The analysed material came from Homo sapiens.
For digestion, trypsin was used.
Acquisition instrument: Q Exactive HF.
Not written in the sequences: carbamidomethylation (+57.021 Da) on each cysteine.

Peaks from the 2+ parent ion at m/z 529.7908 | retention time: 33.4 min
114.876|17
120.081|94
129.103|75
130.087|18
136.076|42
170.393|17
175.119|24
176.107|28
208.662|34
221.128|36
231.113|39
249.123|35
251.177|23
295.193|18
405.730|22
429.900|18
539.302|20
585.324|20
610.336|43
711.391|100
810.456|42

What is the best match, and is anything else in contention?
{"FTVTAGHLGR": "secure"}

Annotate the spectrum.
imm(F) 120.081, y1 175.119, a2 221.128, b2-18 231.113, b2 249.123, y8^2+ 405.730, y5 539.302, y6 610.336, y7 711.391, y8 810.456